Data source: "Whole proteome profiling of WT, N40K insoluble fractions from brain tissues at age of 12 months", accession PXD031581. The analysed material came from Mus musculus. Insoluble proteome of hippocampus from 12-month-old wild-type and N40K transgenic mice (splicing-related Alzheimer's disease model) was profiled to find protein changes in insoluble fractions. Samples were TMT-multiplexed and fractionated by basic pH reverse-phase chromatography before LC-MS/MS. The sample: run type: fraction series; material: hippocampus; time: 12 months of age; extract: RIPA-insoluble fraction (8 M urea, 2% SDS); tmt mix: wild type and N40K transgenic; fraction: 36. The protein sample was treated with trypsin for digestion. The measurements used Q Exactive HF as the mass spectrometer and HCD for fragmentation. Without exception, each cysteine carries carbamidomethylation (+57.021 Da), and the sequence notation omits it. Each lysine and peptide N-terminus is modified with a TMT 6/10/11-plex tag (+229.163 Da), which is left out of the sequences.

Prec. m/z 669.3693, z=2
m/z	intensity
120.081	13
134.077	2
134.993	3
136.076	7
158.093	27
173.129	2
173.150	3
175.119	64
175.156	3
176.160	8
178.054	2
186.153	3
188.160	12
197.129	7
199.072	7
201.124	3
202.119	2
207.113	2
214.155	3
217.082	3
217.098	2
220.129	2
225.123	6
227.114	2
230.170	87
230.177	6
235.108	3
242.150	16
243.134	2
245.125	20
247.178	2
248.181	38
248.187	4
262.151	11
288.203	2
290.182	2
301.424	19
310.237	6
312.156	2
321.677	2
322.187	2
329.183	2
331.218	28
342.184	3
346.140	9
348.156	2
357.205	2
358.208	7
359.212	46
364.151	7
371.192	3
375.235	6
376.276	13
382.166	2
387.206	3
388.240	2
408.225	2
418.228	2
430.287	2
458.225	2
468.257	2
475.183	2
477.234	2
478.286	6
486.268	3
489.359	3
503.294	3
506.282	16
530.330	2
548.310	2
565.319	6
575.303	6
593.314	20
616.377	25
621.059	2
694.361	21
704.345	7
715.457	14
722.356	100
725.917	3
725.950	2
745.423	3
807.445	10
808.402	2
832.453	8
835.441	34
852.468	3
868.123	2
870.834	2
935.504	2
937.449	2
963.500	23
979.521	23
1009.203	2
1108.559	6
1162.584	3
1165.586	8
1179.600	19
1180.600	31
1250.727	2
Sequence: EFSEIQLSR, probability 99%
Modified residues: only the fixed ones
Molecular formula: C56[13C]4H97N14[15N]O19
Monoisotopic mass: 1336.7190 Da
Share of listed intensity explained: 71%
Order not fixed by the main ion series: none
Interpreted peaks: 722.356 = b4, 230.170 = whole tag, 175.119 = y1, 359.212 = b1, 835.441 = b5, 331.218 = a1, 158.093 = y1-NH3, 616.377 = y5, 979.521 = y8, 963.500 = b6, 694.361 = a4, 593.314 = b3, 245.125 = y2-NH3, 506.282 = b2, 242.150 = internal IQ, 120.081 = immonium F, 262.151 = y2, 807.445 = a5, 346.140 = internal FSE-H2O, 832.453 = y7, 364.151 = internal FSE, 704.345 = b4-H2O, 358.208 = y3-NH3, 199.072 = internal SE-H2O, 478.286 = a2, 575.303 = b3-H2O, 225.123 = internal EI-H2O, 375.235 = y3, 565.319 = a3, 214.155 = internal IQ-CO, 217.082 = internal SE, 235.108 = internal FS, 201.124 = internal LS, 503.294 = y4, 371.192 = internal EIQ, 486.268 = y4-NH3, 745.423 = y6, 207.113 = internal FS-CO, 173.129 = internal LS-CO, 935.504 = a6, 329.183 = internal QLS, 217.098 = internal FS-H2O, 458.225 = internal SEIQ, 477.234 = internal FSEI, 243.134 = internal EI